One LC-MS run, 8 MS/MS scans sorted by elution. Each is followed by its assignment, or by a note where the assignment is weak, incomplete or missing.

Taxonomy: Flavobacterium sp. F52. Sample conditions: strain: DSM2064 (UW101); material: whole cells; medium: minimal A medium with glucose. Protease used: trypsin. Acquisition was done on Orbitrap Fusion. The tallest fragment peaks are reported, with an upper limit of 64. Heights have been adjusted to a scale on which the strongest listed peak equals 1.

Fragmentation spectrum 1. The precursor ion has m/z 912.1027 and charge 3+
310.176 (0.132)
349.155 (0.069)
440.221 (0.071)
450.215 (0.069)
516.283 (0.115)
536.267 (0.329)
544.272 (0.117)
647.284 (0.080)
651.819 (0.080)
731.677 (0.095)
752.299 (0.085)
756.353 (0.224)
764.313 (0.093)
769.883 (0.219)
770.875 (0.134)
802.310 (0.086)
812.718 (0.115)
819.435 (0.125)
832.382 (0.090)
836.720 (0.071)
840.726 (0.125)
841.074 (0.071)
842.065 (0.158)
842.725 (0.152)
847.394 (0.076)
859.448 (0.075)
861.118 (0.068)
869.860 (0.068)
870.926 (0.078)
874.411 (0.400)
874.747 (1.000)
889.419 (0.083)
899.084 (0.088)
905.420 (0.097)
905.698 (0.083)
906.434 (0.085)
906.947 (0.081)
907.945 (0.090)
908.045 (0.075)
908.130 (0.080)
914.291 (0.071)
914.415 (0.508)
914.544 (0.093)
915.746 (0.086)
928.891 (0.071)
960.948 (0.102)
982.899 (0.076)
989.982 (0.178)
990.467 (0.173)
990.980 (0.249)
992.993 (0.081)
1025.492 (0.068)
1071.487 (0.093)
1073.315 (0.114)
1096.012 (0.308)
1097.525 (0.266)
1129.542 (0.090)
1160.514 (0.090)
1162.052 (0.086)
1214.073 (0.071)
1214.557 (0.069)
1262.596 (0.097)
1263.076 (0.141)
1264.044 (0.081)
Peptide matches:
1) IPFGEPDPDEVPPRYPYTQPEYK - fairly high, 90%
Calculated mass: 2733.2962 Da
Bond coverage: 9 of 22
Precursor neutral mass: 2733.286 Da
Peak annotations: 310.176 (y2) | 516.283 (a5) | 536.267 (y4) | 544.272 (b5) | 756.353 (b7) | 769.883 (y12²⁺) | 819.435 (y13²⁺) | 874.411 (y22³⁺) | 874.747 (y22³⁺+i) | 906.434 (precursor-NH3³⁺) | 989.982 (y16²⁺) | 1025.492 (y8) | 1096.012 (y18²⁺) | 1262.596 (y21²⁺)

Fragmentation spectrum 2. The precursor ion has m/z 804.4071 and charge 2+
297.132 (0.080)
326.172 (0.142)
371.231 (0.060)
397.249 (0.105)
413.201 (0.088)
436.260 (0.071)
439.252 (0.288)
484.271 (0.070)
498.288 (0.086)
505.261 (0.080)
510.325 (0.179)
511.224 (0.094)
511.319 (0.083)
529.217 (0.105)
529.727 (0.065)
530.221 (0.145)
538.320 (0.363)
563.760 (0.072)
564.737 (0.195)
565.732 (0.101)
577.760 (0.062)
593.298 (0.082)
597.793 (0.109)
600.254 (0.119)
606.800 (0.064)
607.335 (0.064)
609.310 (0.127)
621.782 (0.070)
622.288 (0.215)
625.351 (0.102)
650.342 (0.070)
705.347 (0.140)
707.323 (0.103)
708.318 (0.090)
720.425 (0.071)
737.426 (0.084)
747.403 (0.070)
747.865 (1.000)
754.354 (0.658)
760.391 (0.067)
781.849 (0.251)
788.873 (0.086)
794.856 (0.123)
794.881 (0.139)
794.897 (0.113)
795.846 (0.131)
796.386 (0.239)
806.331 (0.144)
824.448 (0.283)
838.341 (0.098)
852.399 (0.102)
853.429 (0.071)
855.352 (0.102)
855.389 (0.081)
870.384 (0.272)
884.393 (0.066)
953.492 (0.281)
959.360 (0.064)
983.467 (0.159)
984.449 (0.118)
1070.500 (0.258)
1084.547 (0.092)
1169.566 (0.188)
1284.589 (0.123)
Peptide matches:
1) LPIDVSIYDSQETK - high, 99%
Calculated mass: 1606.8090 Da
Bond coverage: 8 of 13
Precursor neutral mass: 1606.800 Da
Peak annotations: 326.172 (PID internal) | 439.252 (b4) | 505.261 (y4) | 510.325 (a5) | 538.320 (b5) | 607.335 (b6-H2O) | 625.351 (b6) | 707.323 (y6) | 720.425 (b7-H2O) | 747.865 (y13²⁺) | 870.384 (y7) | 983.467 (y8) | 1070.500 (y9) | 1169.566 (y10) | 1284.589 (y11)

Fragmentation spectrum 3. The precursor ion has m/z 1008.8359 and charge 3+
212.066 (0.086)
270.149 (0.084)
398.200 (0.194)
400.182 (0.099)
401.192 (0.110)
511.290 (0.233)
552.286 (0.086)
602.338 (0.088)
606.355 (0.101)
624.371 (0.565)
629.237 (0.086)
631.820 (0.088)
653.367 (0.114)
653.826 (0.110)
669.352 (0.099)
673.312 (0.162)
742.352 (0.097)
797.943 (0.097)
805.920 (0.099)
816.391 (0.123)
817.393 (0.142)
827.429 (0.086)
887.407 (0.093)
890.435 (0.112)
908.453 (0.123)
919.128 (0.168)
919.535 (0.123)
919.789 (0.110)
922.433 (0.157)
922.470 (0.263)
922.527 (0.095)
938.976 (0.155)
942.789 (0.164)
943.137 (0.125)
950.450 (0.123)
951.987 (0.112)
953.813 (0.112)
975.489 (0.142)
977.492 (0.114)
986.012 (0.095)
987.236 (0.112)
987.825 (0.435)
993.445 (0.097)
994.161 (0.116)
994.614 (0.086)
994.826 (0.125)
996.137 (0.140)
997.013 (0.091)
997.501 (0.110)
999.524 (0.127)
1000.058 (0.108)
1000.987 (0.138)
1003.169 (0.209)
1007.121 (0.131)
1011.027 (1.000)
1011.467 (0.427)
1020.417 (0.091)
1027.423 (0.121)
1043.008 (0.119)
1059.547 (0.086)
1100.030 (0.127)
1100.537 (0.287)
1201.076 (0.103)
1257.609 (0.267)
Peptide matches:
1) TPAQLISDNDKPLAYGYVDDRDILM[+15.9949]GK - fairly high, 90%
Calculated mass: 3023.4910 Da
Bond coverage: 7 of 26
Precursor neutral mass: 3023.486 Da
Peak annotations: 270.149 (b3) | 398.200 (b4) | 511.290 (b5) | 606.355 (b6-H2O) | 624.371 (b6) | 631.820 (b12-H2O²⁺) | 805.920 (b15-NH3²⁺) | 816.391 (y14²⁺) | 919.128 (y24³⁺) | 922.470 (b9-H2O) | 1003.169 (precursor-NH3³⁺) | 1011.027 (y18-CH4SO²⁺) | 1043.008 (y18²⁺) | 1100.030 (y19²⁺) | 1100.537 (y19²⁺+i) | 1201.076 (y21²⁺) | 1257.609 (y22²⁺)

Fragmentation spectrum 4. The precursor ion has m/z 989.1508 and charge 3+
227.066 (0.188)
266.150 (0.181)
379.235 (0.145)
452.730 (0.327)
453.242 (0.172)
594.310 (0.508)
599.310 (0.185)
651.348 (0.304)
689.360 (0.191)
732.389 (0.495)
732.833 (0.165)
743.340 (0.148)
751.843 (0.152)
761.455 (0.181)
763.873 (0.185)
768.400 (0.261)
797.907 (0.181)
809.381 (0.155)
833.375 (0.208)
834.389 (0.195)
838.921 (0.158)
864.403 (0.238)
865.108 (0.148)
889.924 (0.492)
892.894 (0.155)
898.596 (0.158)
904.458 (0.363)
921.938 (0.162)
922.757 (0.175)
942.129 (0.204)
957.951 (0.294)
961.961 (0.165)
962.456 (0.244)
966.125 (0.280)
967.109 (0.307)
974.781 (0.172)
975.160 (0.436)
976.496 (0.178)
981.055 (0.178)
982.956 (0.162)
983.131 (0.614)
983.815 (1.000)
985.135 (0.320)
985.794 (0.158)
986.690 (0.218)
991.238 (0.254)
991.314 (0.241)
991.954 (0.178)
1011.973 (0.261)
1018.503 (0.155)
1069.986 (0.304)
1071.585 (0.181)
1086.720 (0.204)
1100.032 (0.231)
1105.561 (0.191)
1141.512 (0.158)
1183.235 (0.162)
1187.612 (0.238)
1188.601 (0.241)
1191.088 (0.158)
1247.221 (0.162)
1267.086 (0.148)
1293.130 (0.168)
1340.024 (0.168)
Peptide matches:
1) TTEIRPIWC[+57.0215]ETDYLPSVHGSSLFTR - low, 60%
Precursor neutral mass: 2964.431 Da
Peak annotations: 452.730 (y8²⁺) | 594.310 (y11²⁺) | 732.389 (y13²⁺) | 743.340 (b12-NH3²⁺) | 751.843 (b12²⁺) | 833.375 (b13²⁺) | 889.924 (b14²⁺) | 904.458 (y8) | 1100.032 (b18²⁺) | 1187.612 (y11)

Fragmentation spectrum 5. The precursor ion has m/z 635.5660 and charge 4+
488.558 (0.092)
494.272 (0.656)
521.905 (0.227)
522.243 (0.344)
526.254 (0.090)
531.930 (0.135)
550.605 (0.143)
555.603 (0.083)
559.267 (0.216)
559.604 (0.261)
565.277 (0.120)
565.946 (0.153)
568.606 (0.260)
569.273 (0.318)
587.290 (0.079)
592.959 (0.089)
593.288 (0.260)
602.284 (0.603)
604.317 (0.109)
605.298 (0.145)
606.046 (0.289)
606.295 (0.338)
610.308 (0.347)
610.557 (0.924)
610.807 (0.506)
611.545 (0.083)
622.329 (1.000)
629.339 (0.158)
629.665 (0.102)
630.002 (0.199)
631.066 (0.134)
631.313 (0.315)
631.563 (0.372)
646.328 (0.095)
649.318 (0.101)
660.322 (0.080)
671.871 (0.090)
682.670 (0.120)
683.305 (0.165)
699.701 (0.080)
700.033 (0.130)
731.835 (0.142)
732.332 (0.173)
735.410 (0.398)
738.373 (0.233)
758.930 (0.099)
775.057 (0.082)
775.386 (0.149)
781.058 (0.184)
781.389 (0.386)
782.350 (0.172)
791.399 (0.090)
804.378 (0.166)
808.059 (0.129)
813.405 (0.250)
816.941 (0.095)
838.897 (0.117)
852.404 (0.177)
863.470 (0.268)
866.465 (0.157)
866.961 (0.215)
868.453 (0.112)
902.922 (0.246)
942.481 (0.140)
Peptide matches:
1) TPEDTIFHQELHDLQLQYVGR - fairly high, 90%
Calculated mass: 2538.2503 Da
Bond coverage: 9 of 20
Precursor neutral mass: 2538.235 Da
Peak annotations: 494.272 (y4) | 521.905 (b13³⁺) | 522.243 (b13³⁺+i) | 526.254 (b9-H2O²⁺) | 559.604 (b14³⁺) | 602.284 (b15³⁺) | 605.298 (y5-NH3) | 610.308 (y20⁴⁺) | 610.557 (y20⁴⁺+i) | 610.807 (y20⁴⁺+2i) | 622.329 (y5) | 631.066 (precursor-H2O⁴⁺) | 631.313 (precursor-NH3⁴⁺) | 631.563 (precursor-NH3⁴⁺+i) | 682.670 (b17³⁺) | 699.701 (y17³⁺) | 700.033 (y17³⁺+i) | 735.410 (y6) | 781.058 (y19³⁺) | 781.389 (y19³⁺+i) | 782.350 (b13²⁺) | 791.399 (y13-NH3²⁺) | 804.378 (b7) | 813.405 (y20³⁺) | 838.897 (b14²⁺) | 863.470 (y7) | 868.453 (y14²⁺) | 902.922 (b15²⁺)

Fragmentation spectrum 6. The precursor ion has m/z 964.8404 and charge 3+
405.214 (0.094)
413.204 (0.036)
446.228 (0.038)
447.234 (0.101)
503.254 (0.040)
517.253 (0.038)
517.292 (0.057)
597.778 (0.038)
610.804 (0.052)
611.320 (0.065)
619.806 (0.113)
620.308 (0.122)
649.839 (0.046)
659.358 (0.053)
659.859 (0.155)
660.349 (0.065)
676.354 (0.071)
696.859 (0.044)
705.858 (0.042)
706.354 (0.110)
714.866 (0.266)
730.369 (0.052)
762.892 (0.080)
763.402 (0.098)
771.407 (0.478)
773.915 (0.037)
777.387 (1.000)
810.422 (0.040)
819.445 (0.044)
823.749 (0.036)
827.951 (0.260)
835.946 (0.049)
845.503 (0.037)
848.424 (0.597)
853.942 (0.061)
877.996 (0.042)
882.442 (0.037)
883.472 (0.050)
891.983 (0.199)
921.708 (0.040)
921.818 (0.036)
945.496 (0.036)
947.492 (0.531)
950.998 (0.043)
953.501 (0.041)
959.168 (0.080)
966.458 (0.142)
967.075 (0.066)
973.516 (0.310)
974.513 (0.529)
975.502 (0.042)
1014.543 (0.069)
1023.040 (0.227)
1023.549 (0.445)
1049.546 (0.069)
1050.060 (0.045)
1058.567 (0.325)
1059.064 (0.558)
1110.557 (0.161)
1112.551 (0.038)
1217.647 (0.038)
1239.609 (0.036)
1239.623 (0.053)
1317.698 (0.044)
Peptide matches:
1) EVTTQSGKIEINQLLQYVAPSFNANK - fairly high, 90%
Calculated mass: 2891.5029 Da
Bond coverage: 10 of 25
Precursor neutral mass: 2891.499 Da
Peak annotations: 405.214 (LQY internal) | 413.204 (b4-H2O) | 446.228 (y4) | 610.804 (y11-H2O²⁺) | 619.806 (y11²⁺) | 620.308 (y11²⁺+i) | 676.354 (y12²⁺) | 705.858 (b13-H2O²⁺) | 706.354 (b13-NH3²⁺) | 714.866 (b13²⁺) | 762.892 (b14-NH3²⁺) | 771.407 (b14²⁺) | 777.387 (y7) | 819.445 (b15-NH3²⁺) | 827.951 (b15²⁺) | 848.424 (y8) | 853.942 (y15²⁺) | 883.472 (b16-NH3²⁺) | 891.983 (b16²⁺) | 921.818 (y25³⁺) | 947.492 (y9) | 959.168 (precursor-NH3³⁺) | 973.516 (b17²⁺) | 1014.543 (b18-NH3²⁺) | 1023.040 (b18²⁺) | 1023.549 (b18²⁺+i) | 1049.546 (b19-H2O²⁺) | 1050.060 (b19-NH3²⁺) | 1058.567 (b19²⁺) | 1059.064 (b19²⁺+i) | 1110.557 (y10)

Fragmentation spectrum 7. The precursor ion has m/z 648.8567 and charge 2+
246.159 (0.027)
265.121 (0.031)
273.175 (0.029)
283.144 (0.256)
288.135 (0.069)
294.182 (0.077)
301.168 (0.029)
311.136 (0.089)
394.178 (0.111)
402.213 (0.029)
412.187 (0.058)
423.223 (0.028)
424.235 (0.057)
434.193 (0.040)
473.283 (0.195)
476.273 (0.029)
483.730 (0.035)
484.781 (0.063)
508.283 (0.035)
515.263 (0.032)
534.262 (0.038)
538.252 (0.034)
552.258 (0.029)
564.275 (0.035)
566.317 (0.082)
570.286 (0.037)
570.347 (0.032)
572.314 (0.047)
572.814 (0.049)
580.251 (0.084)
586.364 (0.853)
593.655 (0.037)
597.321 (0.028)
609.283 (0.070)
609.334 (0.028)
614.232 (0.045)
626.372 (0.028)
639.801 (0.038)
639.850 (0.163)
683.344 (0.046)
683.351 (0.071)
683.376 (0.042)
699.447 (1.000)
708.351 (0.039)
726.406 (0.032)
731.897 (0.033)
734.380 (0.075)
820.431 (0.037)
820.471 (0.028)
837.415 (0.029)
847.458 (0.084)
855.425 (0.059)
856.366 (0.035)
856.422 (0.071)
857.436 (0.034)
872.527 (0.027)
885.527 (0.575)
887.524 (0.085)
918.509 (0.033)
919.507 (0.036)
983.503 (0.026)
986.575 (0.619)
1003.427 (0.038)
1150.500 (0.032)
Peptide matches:
1) FYTWILNIAR - high, 99%
Calculated mass: 1295.7026 Da
Bond coverage: 6 of 9
Precursor neutral mass: 1295.699 Da
Peak annotations: 246.159 (y2) | 283.144 (a2) | 288.135 (TW internal) | 311.136 (b2) | 394.178 (b3-H2O) | 412.187 (b3) | 473.283 (y4) | 484.781 (y8-H2O²⁺) | 566.317 (y9-H2O²⁺) | 580.251 (b4-H2O) | 586.364 (y5) | 639.850 (precursor-H2O²⁺) | 699.447 (y6) | 885.527 (y7) | 986.575 (y8)

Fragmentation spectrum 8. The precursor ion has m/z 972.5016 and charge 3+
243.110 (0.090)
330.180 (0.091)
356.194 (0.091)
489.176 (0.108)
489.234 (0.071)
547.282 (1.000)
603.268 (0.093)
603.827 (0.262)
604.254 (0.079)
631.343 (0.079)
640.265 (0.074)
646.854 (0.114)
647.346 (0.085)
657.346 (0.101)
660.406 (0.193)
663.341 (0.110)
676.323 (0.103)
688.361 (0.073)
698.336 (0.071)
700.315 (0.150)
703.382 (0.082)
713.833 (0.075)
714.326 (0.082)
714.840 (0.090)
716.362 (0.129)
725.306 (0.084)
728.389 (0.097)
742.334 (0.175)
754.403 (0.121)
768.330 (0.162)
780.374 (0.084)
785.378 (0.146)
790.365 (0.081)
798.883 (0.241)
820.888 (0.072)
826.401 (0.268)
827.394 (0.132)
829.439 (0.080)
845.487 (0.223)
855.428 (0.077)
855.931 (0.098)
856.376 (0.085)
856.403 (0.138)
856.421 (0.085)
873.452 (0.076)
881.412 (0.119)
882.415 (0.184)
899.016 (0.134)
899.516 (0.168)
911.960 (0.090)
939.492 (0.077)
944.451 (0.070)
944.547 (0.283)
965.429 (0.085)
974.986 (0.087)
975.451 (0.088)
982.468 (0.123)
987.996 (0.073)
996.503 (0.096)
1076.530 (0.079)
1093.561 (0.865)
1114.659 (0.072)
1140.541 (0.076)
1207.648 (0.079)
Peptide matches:
1) NTYFNQITASTQGGLIIPGIYSLSNSR - fairly high, 90%
Calculated mass: 2914.4825 Da
Bond coverage: 11 of 26
Precursor neutral mass: 2914.483 Da
Peak annotations: 243.110 (QGG internal) | 356.194 (NQI internal) | 547.282 (y10²⁺) | 603.827 (y11²⁺) | 631.343 (PGIYSL internal) | 640.265 (b5) | 663.341 (y6) | 768.330 (b6) | 826.401 (y7) | 829.439 (y16-NH3²⁺) | 881.412 (b7) | 939.492 (y8) | 965.429 (b8-NH3) | 982.468 (b8) | 996.503 (y9) | 1076.530 (y10-NH3) | 1093.561 (y10) | 1140.541 (b10)